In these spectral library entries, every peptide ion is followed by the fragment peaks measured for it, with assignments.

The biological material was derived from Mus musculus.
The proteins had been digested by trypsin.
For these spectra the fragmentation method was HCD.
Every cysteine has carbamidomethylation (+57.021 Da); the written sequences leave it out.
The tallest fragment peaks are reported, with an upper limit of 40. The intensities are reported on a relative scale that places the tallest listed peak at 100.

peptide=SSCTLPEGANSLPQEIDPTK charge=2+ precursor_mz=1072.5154
```
133.043; 35 imm. C(cam)
147.077; 9 a2
147.113; 14 y1
171.077; 12
175.071; 38 b2
199.108; 18 int PT
226.082; 14
226.118; 20 int PQ
227.103; 20 int PE
240.098; 13
244.075; 15 int CT-H2O
248.160; 10 y2
262.085; 10 int CT
284.124; 15 int PEG
284.159; 9
309.119; 10
317.091; 18 b3-H2O
327.130; 72
335.102; 10 b3
345.140; 49
345.213; 58 y3
355.161; 41 int PQE
357.159; 10
418.139; 34 b4-H2O
436.150; 17 b4
440.215; 11
460.240; 22 y4
468.244; 15 int LPQE
469.204; 16 int PEGAN
531.223; 16 b5-H2O
573.323; 9 y5
583.272; 49 int PQEID
641.327; 9
651.309; 14
669.322; 12
927.478; 100 y8
1040.560; 9 y9
1251.584; 9
1369.691; 10 y13
1595.790; 28 y15
```
P(correct): 0.99